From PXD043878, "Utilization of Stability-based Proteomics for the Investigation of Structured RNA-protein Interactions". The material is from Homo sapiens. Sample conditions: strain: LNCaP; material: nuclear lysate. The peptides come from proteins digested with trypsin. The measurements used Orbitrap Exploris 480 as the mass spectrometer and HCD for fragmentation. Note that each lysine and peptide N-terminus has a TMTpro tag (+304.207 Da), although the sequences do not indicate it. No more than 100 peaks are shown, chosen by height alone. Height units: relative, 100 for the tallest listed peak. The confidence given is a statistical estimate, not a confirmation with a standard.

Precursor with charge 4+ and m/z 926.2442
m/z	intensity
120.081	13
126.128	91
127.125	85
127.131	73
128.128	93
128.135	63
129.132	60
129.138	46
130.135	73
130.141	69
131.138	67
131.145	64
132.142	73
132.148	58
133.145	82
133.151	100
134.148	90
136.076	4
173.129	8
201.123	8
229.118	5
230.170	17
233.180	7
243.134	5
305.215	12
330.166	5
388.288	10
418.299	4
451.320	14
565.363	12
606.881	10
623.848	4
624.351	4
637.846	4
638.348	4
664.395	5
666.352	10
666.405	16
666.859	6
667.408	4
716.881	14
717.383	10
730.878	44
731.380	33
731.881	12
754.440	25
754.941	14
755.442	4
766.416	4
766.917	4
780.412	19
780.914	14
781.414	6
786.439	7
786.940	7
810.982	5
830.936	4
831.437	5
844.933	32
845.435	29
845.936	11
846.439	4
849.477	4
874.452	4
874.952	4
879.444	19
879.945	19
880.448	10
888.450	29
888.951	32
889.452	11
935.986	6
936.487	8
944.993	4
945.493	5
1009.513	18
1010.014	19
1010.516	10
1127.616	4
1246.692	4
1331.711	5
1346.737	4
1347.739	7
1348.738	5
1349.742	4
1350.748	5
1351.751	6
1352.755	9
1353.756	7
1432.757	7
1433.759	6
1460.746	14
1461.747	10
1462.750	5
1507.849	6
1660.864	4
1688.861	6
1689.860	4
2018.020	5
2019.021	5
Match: IREYFGGFGEVESIELPM[Oxidation]DNKTNK
Reliability: 0.99
Error: -3.1 ppm
Explained intensity: 92%
Backbone bonds with an ion: 16 of 23
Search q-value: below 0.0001
Protein match: Heterogeneous nuclear ribonucleoprotein D0 (HNRNPD, Q14103)
Protein positions: 198-221
Taxon: Homo sapiens
Precursor neutral mass: 3700.948 Da
Order taken from the database: R2-G7, P17-M18, N20-K21
Annotated peaks:
reporter ion: 133.15
reporter ion: 128.13
reporter ion: 126.13
reporter ion: 134.15
reporter ion: 127.13
reporter ion: 133.15
reporter ion: 132.14
reporter ion: 130.14
reporter ion: 127.13
reporter ion: 130.14
reporter ion: 131.14
reporter ion: 131.15
reporter ion: 128.14
reporter ion: 129.13
reporter ion: 132.15
reporter ion: 129.14
b(10)++: 730.88
b(10)++ iso1: 731.38
b(13)++ iso1: 888.95
b(12)++: 844.93
b(12)++ iso1: 845.44
b(13)++: 888.45
y(8)-CH4SO++: 754.44
b(11)++: 780.41
b(13)-H2O++: 879.44
b(13)-H2O++ iso1: 879.95
b(15)++ iso1: 1010.01
b(15)++: 1009.51
y(3): 666.41
b(10): 1460.75
y(1): 451.32
b(11)++ iso1: 780.91
y(8)-CH4SO++ iso1: 754.94
immonium F: 120.08
whole tag: 305.22
b(10)++ iso2: 731.88
y(2): 565.36
b(13)++ iso2: 889.45
b(12)++ iso2: 845.94
b(15)++ iso2: 1010.52
b(10) iso1: 1461.75
y(5)++: 606.88
b(9)++: 666.35
b(13)-H2O++ iso2: 880.45
b(14)-NH3++: 936.49
internal-SI: 201.12
internal-SI-CO: 173.13
y(8)++: 786.44
a(10): 1432.76
y(8)++ iso1: 786.94
b(14)-H2O++: 935.99
b(11)++ iso2: 781.41
b(9)++ iso1: 666.86
a(10) iso1: 1433.76
b(12): 1688.86
b(15): 2018.02
b(15) iso1: 2019.02
internal-ESI: 330.17
internal-EV: 229.12
b(9): 1331.71
b(10) iso2: 1462.75
y(6)++: 664.40
internal-IE: 243.13
b(14)++ iso1: 945.49
y(8)-CH4SO++ iso2: 755.44
a(12): 1660.86
b(14)++: 944.99
b(7): 1127.62
b(12) iso1: 1689.86
y(3) iso1: 667.41
b(12)++ iso3: 846.44
b(8)++: 637.85
b(1): 418.30
b(4)-NH3: 849.48
b(8)++ iso1: 638.35
immonium Y: 136.08